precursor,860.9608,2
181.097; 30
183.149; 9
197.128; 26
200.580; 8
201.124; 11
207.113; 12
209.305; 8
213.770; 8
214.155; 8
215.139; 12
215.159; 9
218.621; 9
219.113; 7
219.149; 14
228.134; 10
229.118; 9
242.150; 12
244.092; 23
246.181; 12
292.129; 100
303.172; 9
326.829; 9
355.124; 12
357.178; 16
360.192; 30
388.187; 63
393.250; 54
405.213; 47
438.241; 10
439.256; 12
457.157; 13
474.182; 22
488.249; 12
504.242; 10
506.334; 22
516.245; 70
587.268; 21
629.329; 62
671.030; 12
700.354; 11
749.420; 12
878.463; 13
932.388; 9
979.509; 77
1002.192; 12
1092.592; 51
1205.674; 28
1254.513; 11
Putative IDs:
#1 [Glu->pyro-Glu]-ELYQLLTENEIFVK, 75%
Observed mass: 1719.907 Da
Fragment matches:
mz,ion
197.128,a2
207.113,b2-H2O
214.155,int(QL-CO)
215.139,int(LT)
242.150,int(QL)
244.092,int(EN)
246.181,y2
292.129,int(YQ)
357.178,int(NEI)
360.192,a3
388.187,b3
393.250,y3
405.213,int(LYQ)
474.182,int(TENE)
488.249,a4
504.242,int(NEIF)
506.334,y4
516.245,b4
629.329,b5
749.420,y6
878.463,y7
979.509,y8
1092.592,y9
1205.674,y10

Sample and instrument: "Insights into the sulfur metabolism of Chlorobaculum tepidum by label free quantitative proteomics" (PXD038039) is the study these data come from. The sample was sourced from Chlorobaculum tepidum TLS. The proteins were cleaved with trypsin. Fragmentation was done with HCD.